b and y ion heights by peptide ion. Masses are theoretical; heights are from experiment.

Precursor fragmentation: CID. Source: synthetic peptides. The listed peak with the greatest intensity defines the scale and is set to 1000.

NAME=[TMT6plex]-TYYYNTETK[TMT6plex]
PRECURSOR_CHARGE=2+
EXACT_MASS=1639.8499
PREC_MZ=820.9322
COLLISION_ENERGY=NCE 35
M/Z  Relative  Annotation
331.218  380  b1
376.276  330  y1
477.323  840  y2
494.281  610  b2
606.366  340  y3
657.345  1000  b3
707.414  480  y4
934.451  380  b5
984.520  900  y6
1035.499  180  b6
1147.583  730  y7
1164.541  590  b7
1265.589  220  b8
1310.647  600  y8

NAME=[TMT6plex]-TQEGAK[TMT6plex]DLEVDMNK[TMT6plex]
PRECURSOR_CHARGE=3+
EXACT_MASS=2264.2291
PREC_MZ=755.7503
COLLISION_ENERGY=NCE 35
M/Z  Relative  Annotation
331.218  30  b1
376.276  60  y1
459.276  40  b2
490.319  80  y2
537.321  60  b6(2+)
588.319  130  b3
594.835  1000  b7(2+)
621.359  420  y3
645.341  20  b4
651.377  170  b8(2+)
716.378  570  b5
736.386  160  y4
765.432  90  b10(2+)
775.437  40  y9(2+)
810.955  20  y10(2+)
822.946  830  b11(2+)
835.455  170  y5
839.466  230  y11(2+)
888.466  70  b12(2+)
903.987  60  y12(2+)
945.488  110  b13(2+)
964.497  70  y6
968.017  70  y13(2+)
1077.581  250  y7
1188.662  20  b7
1192.608  40  y8
1644.885  10  b11

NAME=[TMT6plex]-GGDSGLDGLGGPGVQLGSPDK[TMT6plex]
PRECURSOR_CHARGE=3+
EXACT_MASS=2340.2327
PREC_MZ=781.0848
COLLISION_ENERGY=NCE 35
M/Z  Relative  Annotation
294.681  44  y3(2+)
376.276  162  y1
423.250  15  y6(2+)
459.240  29  b3
487.279  44  y7(2+)
491.303  44  y2
536.814  29  y8(2+)
546.272  29  b4
565.324  29  y9(2+)
588.355  1000  y3
603.294  29  b5
613.851  353  y10(2+)
642.361  221  y11(2+)
670.872  412  y12(2+)
675.387  441  y4
716.378  132  b6
727.414  44  y13(2+)
732.409  765  y5
755.925  103  y14(2+)
813.438  59  y15(2+)
831.405  118  b7
845.493  279  y6
869.980  118  y16(2+)
888.426  44  b8
898.491  44  y17(2+)
942.007  15  y18(2+)
973.552  294  y7
999.521  29  y19(2+)
1001.510  397  b9
1028.031  15  y20(2+)
1058.532  206  b10
1072.620  44  y8
1115.553  368  b11
1129.641  15  y9
1226.694  15  y10
1269.627  44  b13
1340.737  29  y12
1368.696  132  b14
1496.754  29  b15

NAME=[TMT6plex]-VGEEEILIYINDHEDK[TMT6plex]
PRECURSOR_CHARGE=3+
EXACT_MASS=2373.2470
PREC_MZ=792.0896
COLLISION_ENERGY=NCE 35
M/Z  Relative  Annotation
329.239  10  b1
376.276  180  y1
379.206  100  y4(2+)
386.260  10  b2
436.719  20  y5(2+)
491.303  140  y2
493.741  50  y6(2+)
515.303  30  b3
550.283  70  y7(2+)
620.345  200  y3
631.814  140  y8(2+)
644.345  40  b4
688.356  50  y9(2+)
744.898  50  y10(2+)
757.404  180  y4
773.388  1000  b5
865.962  30  y12(2+)
872.431  100  y5
877.962  60  b13(2+)
886.472  250  b6
930.483  20  y13(2+)
942.483  120  b14(2+)
986.474  230  y6
995.004  10  y14(2+)
999.556  380  b7
1023.515  40  y15(2+)
1099.558  130  y7
1112.640  230  b8
1262.621  100  y8
1275.703  80  b9
1375.706  20  y9
1388.787  30  b10
1617.857  40  b12

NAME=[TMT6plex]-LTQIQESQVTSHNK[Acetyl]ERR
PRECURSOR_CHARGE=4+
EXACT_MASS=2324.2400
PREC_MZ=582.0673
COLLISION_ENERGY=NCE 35
M/Z  Relative  Annotation
230.635  20  y3(2+)
331.220  10  y2
343.254  100  b1
432.897  10  y10(3+)
441.239  20  y6(2+)
444.302  60  b2
461.908  40  y11(3+)
484.755  50  y7(2+)
504.922  40  y12(3+)
535.279  140  y8(2+)
547.608  30  y13(3+)
572.361  420  b3
584.813  10  y9(2+)
622.669  20  b14(3+)
630.368  10  y4
648.842  130  y10(2+)
685.445  250  b4
692.358  590  y11(2+)
717.717  20  b16(3+)
756.879  1000  y12(2+)
813.503  220  b5
820.909  610  y13(2+)
877.451  80  y14(2+)
942.546  20  b6
998.021  20  b15(2+)

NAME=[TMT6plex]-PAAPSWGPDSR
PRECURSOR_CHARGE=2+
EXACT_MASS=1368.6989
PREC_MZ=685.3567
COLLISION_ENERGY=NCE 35
M/Z  Relative  Annotation
262.151  650  y2
377.178  10  y3
398.260  330  b2
469.297  540  b3
474.231  20  y4
531.252  50  y5
566.350  20  b4
653.382  150  b5
717.331  40  y6
804.363  40  y7
839.461  150  b6
896.483  140  b7
901.416  600  y8
972.453  140  y9
993.536  10  b8
1043.490  70  y10
1108.562  1000  b9
1195.594  60  b10